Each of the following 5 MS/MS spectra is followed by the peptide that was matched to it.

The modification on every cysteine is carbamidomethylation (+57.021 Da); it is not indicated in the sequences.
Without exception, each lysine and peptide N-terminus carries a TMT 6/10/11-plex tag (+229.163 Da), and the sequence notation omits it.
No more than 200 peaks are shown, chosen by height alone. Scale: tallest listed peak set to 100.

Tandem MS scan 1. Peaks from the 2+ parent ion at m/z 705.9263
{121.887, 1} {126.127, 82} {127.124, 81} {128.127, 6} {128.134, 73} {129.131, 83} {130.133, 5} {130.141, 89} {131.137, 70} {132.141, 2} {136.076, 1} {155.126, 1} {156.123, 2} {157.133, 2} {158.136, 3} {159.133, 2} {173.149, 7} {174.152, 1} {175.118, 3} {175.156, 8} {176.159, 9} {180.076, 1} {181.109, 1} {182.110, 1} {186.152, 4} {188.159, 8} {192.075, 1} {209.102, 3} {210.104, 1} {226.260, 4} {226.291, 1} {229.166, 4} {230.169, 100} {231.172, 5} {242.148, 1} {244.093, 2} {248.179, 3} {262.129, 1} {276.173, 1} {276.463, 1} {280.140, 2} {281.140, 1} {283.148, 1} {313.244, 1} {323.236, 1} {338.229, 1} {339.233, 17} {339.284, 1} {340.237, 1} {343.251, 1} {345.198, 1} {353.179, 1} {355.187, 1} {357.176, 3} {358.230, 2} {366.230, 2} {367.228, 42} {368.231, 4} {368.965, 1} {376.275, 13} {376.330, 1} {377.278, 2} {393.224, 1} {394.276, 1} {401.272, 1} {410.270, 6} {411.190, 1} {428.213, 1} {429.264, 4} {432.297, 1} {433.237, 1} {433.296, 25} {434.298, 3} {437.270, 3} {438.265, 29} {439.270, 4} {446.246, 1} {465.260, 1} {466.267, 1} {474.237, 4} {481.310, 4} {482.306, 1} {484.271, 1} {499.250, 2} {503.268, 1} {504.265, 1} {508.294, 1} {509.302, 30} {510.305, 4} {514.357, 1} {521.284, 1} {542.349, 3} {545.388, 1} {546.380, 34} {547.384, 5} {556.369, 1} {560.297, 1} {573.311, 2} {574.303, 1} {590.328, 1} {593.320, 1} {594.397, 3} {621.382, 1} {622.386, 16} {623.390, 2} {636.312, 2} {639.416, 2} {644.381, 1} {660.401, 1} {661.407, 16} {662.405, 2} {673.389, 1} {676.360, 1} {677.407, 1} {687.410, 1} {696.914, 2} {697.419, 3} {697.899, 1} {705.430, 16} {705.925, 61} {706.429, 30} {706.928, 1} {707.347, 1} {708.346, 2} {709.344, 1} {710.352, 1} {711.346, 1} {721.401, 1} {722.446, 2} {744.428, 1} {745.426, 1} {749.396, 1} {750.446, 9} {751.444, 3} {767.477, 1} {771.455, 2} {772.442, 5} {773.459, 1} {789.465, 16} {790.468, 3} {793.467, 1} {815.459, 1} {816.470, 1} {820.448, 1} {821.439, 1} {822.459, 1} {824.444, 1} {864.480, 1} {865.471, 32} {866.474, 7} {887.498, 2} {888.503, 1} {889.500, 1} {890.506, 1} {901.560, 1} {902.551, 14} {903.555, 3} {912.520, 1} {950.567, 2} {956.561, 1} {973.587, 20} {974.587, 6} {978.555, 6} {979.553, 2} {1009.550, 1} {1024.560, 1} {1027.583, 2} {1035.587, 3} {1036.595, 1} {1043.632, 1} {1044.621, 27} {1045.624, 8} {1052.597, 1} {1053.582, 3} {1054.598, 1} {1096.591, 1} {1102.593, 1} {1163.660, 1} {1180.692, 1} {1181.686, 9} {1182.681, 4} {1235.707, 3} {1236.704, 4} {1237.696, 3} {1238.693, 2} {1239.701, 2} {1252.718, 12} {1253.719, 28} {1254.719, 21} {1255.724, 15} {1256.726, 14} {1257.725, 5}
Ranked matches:
#1 HAALQDIGK	almost certain
Matched peaks: 376.275 is y1 +K | 433.296 is y2 +G | 546.380 is y3 +I | 661.407 is y4 +D | 789.465 is y5 +Q | 902.551 is y6 +L | 973.587 is y7 +A | 1044.621 is y8 +A | 367.228 is b1 +H | 438.265 is b2 +A | 509.302 is b3 +A | 622.386 is b4 +L | 750.446 is b5 +Q | 865.471 is b6 +D | 433.237 is b6++ | 978.555 is b7 +I | 644.381 is y4-NH3 | 771.455 is y5-H2O | 772.442 is y5-NH3 | 956.561 is y7-NH3 | 339.233 is a1 | 410.270 is a2 | 481.310 is a3 | 722.446 is a5 | 696.914 is prec-H2O++ | 697.419 is prec-NH3++ | 705.925 is prec++ | 242.148 is internal LQ | 244.093 is internal QD | 357.176 is internal LQD | 428.213 is internal ALQD | 230.169 is intact tag | 126.127 is reporter ion | 127.124 is reporter ion | 128.127 is reporter ion | 128.134 is reporter ion | 129.131 is reporter ion | 130.133 is reporter ion | 130.141 is reporter ion | 131.137 is reporter ion | 132.141 is reporter ion isotope | 231.172 is intact tag isotope | 340.237 is a1 isotope | 368.231 is b1 isotope | 377.278 is y1 isotope | 434.298 is y2 isotope | 439.270 is b2 isotope | 510.305 is b3 isotope | 547.384 is y3 isotope | 623.390 is b4 isotope | 662.405 is y4 isotope | 706.429 is prec++ isotope | 706.928 is prec++ 2nd isotope | 751.444 is b5 isotope | 790.468 is y5 isotope | 866.474 is b6 isotope | 903.555 is y6 isotope | 974.587 is y7 isotope | 979.553 is b7 isotope | 1045.624 is y8 isotope

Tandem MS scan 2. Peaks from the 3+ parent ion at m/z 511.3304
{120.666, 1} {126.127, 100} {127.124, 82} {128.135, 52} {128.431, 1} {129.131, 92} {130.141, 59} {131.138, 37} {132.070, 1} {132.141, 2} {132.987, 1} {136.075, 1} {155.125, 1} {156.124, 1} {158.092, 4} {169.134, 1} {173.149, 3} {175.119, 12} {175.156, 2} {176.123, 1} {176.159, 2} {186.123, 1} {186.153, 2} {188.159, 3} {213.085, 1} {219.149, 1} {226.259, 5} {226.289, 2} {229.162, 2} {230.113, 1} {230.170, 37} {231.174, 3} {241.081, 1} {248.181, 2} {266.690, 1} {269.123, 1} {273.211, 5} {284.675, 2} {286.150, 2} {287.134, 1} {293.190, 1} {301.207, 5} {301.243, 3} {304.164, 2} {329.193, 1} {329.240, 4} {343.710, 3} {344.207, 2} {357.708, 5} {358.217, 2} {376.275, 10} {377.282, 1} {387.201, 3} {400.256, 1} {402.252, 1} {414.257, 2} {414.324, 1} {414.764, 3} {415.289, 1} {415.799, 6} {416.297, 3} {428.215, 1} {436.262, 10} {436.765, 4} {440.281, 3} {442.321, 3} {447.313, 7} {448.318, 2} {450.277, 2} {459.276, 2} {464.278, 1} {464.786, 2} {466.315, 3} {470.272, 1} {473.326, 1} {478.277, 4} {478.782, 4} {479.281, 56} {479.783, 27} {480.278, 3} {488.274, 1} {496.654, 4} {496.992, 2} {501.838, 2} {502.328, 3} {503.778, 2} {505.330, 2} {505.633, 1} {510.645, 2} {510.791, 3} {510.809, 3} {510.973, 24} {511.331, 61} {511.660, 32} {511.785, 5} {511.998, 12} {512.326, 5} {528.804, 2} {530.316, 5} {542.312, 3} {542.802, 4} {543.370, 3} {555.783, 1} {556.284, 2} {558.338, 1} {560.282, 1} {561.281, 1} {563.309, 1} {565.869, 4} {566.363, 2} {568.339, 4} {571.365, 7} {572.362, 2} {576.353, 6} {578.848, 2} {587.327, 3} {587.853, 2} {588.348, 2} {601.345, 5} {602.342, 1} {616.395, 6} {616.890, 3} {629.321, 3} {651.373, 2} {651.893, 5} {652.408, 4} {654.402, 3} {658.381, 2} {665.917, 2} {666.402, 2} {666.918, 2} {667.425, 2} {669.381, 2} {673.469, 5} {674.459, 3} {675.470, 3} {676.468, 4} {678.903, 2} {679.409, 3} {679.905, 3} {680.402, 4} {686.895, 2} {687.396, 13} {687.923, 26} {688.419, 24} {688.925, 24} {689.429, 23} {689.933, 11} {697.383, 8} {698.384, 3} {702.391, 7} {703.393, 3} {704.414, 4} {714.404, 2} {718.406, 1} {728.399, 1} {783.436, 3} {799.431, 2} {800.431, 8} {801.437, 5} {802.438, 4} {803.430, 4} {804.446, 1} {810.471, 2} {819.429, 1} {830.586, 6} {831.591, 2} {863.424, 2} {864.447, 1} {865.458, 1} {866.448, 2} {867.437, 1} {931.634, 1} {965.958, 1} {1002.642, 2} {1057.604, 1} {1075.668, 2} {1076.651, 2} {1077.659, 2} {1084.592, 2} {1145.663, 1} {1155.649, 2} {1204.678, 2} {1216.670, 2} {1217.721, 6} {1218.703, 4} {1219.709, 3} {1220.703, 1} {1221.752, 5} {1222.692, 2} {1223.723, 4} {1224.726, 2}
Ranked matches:
#1 ATGAATPKK	highly likely
Matched peaks: 376.275 is y1 +K | 830.586 is y3 +PK | 415.799 is y3++ | 931.634 is y4 +T | 466.315 is y4++ | 501.838 is y5++ +A | 565.869 is y7++ +GA | 616.395 is y8++ +T | 301.207 is b1 +A | 402.252 is b2 +T | 459.276 is b3 +G | 530.316 is b4 +A | 601.345 is b5 +A | 702.391 is b6 +T | 578.848 is b8++ +PK | 273.211 is a1 | 505.330 is prec-H2O+++ | 511.331 is prec+++ | 230.170 is intact tag | 126.127 is reporter ion | 127.124 is reporter ion | 128.135 is reporter ion | 129.131 is reporter ion | 130.141 is reporter ion | 131.138 is reporter ion | 132.141 is reporter ion isotope | 231.174 is intact tag isotope | 416.297 is y3++ isotope | 511.660 is prec+++ isotope | 511.998 is prec+++ 2nd isotope | 703.393 is b6 isotope | 831.591 is y3 isotope

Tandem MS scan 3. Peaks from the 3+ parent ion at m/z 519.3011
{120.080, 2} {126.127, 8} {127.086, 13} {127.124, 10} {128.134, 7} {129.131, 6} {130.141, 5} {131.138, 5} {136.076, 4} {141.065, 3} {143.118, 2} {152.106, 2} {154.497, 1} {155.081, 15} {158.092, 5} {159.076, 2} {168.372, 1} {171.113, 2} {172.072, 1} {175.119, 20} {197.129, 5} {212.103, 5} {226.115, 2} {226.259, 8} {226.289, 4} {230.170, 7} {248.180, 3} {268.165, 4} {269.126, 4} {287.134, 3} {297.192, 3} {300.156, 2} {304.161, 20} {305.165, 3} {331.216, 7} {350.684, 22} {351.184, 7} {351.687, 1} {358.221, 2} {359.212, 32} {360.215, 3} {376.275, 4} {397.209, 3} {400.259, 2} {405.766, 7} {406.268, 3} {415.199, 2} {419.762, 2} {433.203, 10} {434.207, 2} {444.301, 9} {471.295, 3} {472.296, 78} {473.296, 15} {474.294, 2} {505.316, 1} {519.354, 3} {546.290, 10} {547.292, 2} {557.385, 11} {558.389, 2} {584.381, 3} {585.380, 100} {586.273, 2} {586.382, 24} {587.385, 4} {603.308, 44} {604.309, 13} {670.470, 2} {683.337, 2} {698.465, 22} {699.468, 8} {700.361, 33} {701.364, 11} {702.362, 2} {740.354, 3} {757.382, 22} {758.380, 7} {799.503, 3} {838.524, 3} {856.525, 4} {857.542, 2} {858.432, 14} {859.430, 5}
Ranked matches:
#1 ELLLTGPGLEER	almost certain
Matched peaks: 175.119 is y1 +R | 304.161 is y2 +E | 433.203 is y3 +E | 546.290 is y4 +L | 603.308 is y5 +G | 700.361 is y6 +P | 350.684 is y6++ | 757.382 is y7 +G | 858.432 is y8 +T | 359.212 is b1 +E | 472.296 is b2 +L | 585.380 is b3 +L | 698.465 is b4 +L | 856.525 is b6 +TG | 158.092 is y1-NH3 | 287.134 is y2-NH3 | 683.337 is y6-NH3 | 740.354 is y7-NH3 | 838.524 is b6-H2O | 331.216 is a1 | 444.301 is a2 | 557.385 is a3 | 670.470 is a4 | 127.086 is internal GP-CO | 141.065 is internal TG-H2O | 143.118 is internal GL-CO | 155.081 is internal GP | 159.076 is internal TG | 171.113 is internal GL | 212.103 is internal GPG | 268.165 is internal PGL | 300.156 is internal GLE | 397.209 is internal PGLE | 230.170 is intact tag | 126.127 is reporter ion | 127.124 is reporter ion | 128.134 is reporter ion | 129.131 is reporter ion | 130.141 is reporter ion | 131.138 is reporter ion | 305.165 is y2 isotope | 351.184 is y6++ isotope | 351.687 is y6++ 2nd isotope | 360.215 is b1 isotope | 434.207 is y3 isotope | 473.296 is b2 isotope | 547.292 is y4 isotope | 558.389 is a3 isotope | 586.382 is b3 isotope | 587.385 is b3 2nd isotope | 604.309 is y5 isotope | 699.468 is b4 isotope | 701.364 is y6 isotope | 702.362 is y6 2nd isotope | 758.380 is y7 isotope | 859.430 is y8 isotope

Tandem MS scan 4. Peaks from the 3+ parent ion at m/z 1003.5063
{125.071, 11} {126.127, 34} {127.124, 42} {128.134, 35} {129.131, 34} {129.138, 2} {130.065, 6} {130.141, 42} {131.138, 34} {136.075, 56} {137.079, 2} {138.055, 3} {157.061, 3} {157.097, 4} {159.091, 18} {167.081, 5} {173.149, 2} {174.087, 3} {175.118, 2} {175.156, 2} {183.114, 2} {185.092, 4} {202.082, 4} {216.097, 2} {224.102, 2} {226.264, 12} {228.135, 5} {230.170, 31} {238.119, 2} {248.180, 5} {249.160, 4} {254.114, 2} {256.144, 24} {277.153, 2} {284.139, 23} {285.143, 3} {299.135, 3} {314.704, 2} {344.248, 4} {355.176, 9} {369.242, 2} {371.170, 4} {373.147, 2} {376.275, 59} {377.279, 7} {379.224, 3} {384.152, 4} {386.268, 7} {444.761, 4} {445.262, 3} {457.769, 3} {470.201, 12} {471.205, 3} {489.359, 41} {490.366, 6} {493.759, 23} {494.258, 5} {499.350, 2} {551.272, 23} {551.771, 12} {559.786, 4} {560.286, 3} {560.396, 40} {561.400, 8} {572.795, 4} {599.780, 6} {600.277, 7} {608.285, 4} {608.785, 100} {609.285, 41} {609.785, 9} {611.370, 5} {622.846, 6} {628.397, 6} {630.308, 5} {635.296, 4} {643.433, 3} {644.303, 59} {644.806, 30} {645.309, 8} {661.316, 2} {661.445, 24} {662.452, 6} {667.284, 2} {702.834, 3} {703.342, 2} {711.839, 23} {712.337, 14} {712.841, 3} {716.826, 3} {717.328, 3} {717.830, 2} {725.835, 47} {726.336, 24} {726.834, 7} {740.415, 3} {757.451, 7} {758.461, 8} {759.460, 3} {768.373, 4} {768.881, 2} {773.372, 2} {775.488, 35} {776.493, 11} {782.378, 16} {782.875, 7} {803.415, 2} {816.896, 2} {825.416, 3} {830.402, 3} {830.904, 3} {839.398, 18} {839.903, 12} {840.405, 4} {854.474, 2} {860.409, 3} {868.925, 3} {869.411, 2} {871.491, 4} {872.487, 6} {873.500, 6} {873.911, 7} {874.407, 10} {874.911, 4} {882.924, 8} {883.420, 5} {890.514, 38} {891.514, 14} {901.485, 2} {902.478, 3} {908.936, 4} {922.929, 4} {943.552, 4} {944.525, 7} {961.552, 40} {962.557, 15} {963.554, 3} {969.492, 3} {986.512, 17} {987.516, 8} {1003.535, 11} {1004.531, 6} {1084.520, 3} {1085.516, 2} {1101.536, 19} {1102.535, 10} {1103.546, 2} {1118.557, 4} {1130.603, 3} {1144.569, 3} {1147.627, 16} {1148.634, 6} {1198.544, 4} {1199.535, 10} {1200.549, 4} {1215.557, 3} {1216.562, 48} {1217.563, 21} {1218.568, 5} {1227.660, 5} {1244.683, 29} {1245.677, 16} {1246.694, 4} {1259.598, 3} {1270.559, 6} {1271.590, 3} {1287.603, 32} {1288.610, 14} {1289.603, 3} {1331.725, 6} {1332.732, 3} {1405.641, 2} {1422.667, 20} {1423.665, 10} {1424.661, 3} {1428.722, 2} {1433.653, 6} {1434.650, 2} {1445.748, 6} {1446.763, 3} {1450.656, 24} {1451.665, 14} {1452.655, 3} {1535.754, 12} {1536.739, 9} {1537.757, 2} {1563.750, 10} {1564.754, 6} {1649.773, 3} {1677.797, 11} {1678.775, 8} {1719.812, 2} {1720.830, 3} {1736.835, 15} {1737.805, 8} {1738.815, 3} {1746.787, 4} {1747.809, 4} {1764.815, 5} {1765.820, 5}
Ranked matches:
#1 RLEENDDDAYLNSPWADNTALK	almost certain
Matched peaks: 376.275 is y1 +K | 489.359 is y2 +L | 560.396 is y3 +A | 661.445 is y4 +T | 775.488 is y5 +N | 890.514 is y6 +D | 961.552 is y7 +A | 1147.627 is y8 +W | 1244.683 is y9 +P | 622.846 is y9++ | 1331.725 is y10 +S | 1445.748 is y11 +N | 386.268 is b1 +R | 499.350 is b2 +L | 628.397 is b3 +E | 314.704 is b3++ | 379.224 is b4++ +E | 871.491 is b5 +N | 986.512 is b6 +D | 493.759 is b6++ | 1101.536 is b7 +D | 551.272 is b7++ | 1216.562 is b8 +D | 608.785 is b8++ | 1287.603 is b9 +A | 644.303 is b9++ | 1450.656 is b10 +Y | 725.835 is b10++ | 1563.750 is b11 +L | 782.378 is b11++ | 1677.797 is b12 +N | 839.398 is b12++ | 1764.815 is b13 +S | 643.433 is y4-H2O | 758.461 is y5-NH3 | 944.525 is y7-NH3 | 1130.603 is y8-NH3 | 1227.660 is y9-NH3 | 1428.722 is y11-NH3 | 611.370 is b3-NH3 | 740.415 is b4-NH3 | 969.492 is b6-NH3 | 1084.520 is b7-NH3 | 1198.544 is b8-H2O | 1199.535 is b8-NH3 | 599.780 is b8-H2O++ | 600.277 is b8-NH3++ | 635.296 is b9-H2O++ | 716.826 is b10-H2O++ | 773.372 is b11-H2O++ | 830.402 is b12-H2O++ | 873.911 is b13-H2O++ | 874.407 is b13-NH3++ | 922.929 is b14-NH3++ | 1259.598 is a9 | 1422.667 is a10 | 1535.754 is a11 | 1736.835 is a13 | 157.097 is internal SP-CO | 167.081 is internal SP-H2O | 174.087 is internal NS-CO | 185.092 is internal SP | 202.082 is internal NS | 216.097 is internal NT | 228.135 is internal LN | 249.160 is internal YL-CO | 256.144 is internal PW-CO | 277.153 is internal YL | 284.139 is internal PW | 299.135 is internal NSP | 355.176 is internal PWA | 371.170 is internal SPW | 470.201 is internal PWAD | 136.075 is immonium Y | 159.091 is immonium W | 230.170 is intact tag | 126.127 is reporter ion | 127.124 is reporter ion | 128.134 is reporter ion | 129.131 is reporter ion | 129.138 is reporter ion | 130.141 is reporter ion | 131.138 is reporter ion | 137.079 is immonium Y isotope | 285.143 is internal PW isotope | 377.279 is y1 isotope | 471.205 is internal PWAD isotope | 490.366 is y2 isotope | 494.258 is b6++ isotope | 551.771 is b7++ isotope | 561.400 is y3 isotope | 609.285 is b8++ isotope | 609.785 is b8++ 2nd isotope | 644.806 is b9++ isotope | 645.309 is b9++ 2nd isotope | 662.452 is y4 isotope | 717.328 is b10-H2O++ isotope | 717.830 is b10-H2O++ 2nd isotope | 726.336 is b10++ isotope | 726.834 is b10++ 2nd isotope | 759.460 is y5-NH3 isotope | 776.493 is y5 isotope | 782.875 is b11++ isotope | 830.904 is b12-H2O++ isotope | 839.903 is b12++ isotope | 840.405 is b12++ 2nd isotope | 874.911 is b13-NH3++ isotope | 891.514 is y6 isotope | 962.557 is y7 isotope | 963.554 is y7 2nd isotope | 987.516 is b6 isotope | 1085.516 is b7-NH3 isotope | 1102.535 is b7 isotope | 1103.546 is b7 2nd isotope | 1148.634 is y8 isotope | 1217.563 is b8 isotope | 1218.568 is b8 2nd isotope | 1245.677 is y9 isotope | 1288.610 is b9 isotope | 1289.603 is b9 2nd isotope | 1332.732 is y10 isotope | 1423.665 is a10 isotope | 1424.661 is a10 2nd isotope | 1446.763 is y11 isotope | 1451.665 is b10 isotope | 1564.754 is b11 isotope | 1765.820 is b13 isotope

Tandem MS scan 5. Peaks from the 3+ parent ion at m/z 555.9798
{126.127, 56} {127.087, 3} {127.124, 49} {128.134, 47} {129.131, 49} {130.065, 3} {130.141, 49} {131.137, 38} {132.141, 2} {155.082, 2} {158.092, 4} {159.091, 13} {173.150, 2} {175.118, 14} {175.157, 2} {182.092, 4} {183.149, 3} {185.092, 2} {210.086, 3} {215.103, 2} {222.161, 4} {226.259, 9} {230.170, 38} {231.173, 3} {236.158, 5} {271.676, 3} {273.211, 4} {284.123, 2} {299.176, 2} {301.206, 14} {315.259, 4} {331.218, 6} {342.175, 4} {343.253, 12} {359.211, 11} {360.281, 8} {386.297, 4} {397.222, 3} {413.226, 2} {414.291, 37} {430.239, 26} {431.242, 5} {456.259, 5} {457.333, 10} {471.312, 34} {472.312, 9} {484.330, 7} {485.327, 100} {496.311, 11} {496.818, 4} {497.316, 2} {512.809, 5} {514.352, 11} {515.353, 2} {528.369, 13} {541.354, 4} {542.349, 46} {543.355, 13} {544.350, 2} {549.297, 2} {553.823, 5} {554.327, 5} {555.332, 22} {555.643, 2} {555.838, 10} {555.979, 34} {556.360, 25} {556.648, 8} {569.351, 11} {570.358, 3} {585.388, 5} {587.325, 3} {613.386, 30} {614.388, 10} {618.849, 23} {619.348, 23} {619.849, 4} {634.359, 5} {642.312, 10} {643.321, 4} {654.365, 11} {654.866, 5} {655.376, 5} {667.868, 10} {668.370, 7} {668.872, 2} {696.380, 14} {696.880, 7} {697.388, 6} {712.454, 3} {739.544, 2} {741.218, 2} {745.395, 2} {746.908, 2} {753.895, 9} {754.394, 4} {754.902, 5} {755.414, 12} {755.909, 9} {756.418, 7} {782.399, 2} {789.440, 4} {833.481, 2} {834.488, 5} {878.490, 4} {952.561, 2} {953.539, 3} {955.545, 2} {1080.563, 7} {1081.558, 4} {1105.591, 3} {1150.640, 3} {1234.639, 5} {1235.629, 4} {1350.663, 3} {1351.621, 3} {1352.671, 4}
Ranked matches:
#1 EPLWIRPDAPSR	almost certain
Matched peaks: 175.118 is y1 +R | 430.239 is y4 +APS | 642.312 is y6 +PD | 549.297 is y9++ +WIR | 359.211 is b1 +E | 456.259 is b2 +P | 569.351 is b3 +L | 512.809 is b6++ +WIR | 618.849 is b8++ +PD | 654.365 is b9++ +A | 158.092 is y1-NH3 | 342.175 is y3-NH3 | 1080.563 is y9-NH3 | 331.218 is a1 | 541.354 is a3 | 555.979 is prec+++ | 284.123 is internal PDA | 397.222 is internal PLW | 159.091 is immonium W | 230.170 is intact tag | 126.127 is reporter ion | 127.124 is reporter ion | 128.134 is reporter ion | 129.131 is reporter ion | 130.141 is reporter ion | 131.137 is reporter ion | 132.141 is reporter ion isotope | 231.173 is intact tag isotope | 431.242 is y4 isotope | 570.358 is b3 isotope | 619.348 is b8++ isotope | 619.849 is b8++ 2nd isotope | 643.321 is y6 isotope | 654.866 is b9++ isotope | 1081.558 is y9-NH3 isotope

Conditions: Source species: Homo sapiens. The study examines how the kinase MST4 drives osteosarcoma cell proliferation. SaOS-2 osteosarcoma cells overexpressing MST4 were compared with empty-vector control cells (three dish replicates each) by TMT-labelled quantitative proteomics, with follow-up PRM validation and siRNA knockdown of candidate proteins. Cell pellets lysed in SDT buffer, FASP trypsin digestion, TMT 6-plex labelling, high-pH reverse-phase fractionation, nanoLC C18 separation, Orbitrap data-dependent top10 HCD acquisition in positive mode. Sample conditions: strain: SaOS-2; material: osteosarcoma cells; tmt mix: MST4 overexpression and empty vector control, three replicates each. Proteins were digested with trypsin. Instrument = Orbitrap Fusion; fragmentation = HCD.